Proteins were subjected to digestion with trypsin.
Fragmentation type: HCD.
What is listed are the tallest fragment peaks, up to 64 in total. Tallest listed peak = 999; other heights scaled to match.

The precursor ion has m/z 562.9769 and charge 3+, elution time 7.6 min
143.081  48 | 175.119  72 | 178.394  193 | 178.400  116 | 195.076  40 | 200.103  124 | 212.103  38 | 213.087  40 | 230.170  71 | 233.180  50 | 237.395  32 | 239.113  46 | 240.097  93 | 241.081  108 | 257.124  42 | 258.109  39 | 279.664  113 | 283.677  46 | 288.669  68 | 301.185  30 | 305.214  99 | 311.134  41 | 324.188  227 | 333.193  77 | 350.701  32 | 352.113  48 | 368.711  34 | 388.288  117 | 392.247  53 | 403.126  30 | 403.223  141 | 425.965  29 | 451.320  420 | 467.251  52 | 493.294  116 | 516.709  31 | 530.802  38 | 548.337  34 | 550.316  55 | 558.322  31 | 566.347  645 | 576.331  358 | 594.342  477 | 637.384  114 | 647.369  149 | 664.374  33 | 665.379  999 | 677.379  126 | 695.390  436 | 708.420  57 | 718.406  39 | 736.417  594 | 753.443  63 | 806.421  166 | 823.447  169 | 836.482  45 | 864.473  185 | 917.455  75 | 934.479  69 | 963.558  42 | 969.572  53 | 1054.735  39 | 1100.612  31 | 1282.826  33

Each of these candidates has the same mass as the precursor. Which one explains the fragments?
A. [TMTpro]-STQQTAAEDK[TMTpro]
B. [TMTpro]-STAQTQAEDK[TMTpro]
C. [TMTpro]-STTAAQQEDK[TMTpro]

Chosen: C ([TMTpro]-STTAAQQEDK[TMTpro]). b and y ions with a match: 6 for A, 6 for B and 11 for C.

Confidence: 99%
Annotation: y1+ 451.32, y2+ 566.35, y2++ 283.68, y3+ 695.39, y4+ 823.45, b1+ 392.25, b2+ 493.29, b3+ 594.34, b4+ 665.38, b5+ 736.42, b6+ 864.47, y2-H2O+ 548.34, y3-H2O+ 677.38, y4-NH3+ 806.42, y4-H2O++ 403.22, y5-NH3+ 934.48, y5-H2O++ 467.25, b3-H2O+ 576.33, b4-H2O+ 647.37, b5-H2O+ 718.41, a4+ 637.38, a5+ 708.42, a6+ 836.48, internal AA 143.08, internal AQ 200.10, internal QE-H2O 240.10, internal QQ 257.12, internal QE 258.11, tag ion 305.21